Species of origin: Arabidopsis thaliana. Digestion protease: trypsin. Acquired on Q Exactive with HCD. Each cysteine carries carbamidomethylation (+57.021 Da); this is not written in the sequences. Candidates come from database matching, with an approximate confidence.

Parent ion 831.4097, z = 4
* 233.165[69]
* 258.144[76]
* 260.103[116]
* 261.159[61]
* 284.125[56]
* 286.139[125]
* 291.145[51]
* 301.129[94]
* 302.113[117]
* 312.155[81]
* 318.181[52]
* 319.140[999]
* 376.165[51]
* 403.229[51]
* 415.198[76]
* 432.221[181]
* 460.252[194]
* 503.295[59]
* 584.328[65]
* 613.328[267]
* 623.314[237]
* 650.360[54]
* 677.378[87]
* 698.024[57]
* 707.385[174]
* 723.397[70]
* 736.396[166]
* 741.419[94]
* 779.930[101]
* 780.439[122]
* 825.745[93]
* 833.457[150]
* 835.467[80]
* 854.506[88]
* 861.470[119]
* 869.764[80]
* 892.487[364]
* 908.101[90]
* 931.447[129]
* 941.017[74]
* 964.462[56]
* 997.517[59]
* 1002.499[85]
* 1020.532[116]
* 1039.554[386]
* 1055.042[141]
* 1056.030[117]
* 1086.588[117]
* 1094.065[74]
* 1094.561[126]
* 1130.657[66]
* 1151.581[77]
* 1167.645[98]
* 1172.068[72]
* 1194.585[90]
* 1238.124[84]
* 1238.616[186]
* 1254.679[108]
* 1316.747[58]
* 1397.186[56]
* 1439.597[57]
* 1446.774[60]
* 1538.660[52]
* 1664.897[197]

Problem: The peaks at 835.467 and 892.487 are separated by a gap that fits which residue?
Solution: The observed gap, 57.020, agrees with the residue mass of glycine (G), 57.021.

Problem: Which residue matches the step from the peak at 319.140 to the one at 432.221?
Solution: Observed 113.081, residue mass 113.084, matched to leucine or isoleucine (L/I).

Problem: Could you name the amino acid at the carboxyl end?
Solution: The residue is lysine (K).

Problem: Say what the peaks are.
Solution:
319.140,b3
1039.554,y10
892.487,y9
623.314,y6
1664.897,y16
460.252,y5
1238.616,y23²⁺+i
432.221,b4
736.396,y7
931.447,y26³⁺
1094.561,y20²⁺+i
286.139,internal VAD
302.113,b3-NH3
1020.532,y19²⁺
1254.679,y12
1167.645,y11
301.129,b3-H2O
825.745,y23³⁺
677.378,y13²⁺
1238.124,y23²⁺
312.155,internal PVD
835.467,y8
415.198,b4-NH3
258.144,y2-NH3
1094.065,y20²⁺
233.165,internal FL-CO
584.328,y11²⁺
261.159,internal FL
964.462,y27³⁺
318.181,internal GFL
376.165,internal CSK
403.229,y4
291.145,a3

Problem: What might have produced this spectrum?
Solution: NGFLVADMSSNFCSKPVDVSKFGVIYGGAQK [0.99]

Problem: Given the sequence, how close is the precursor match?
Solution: Calculated m/z 831.4113 implies an error of -2.0 ppm.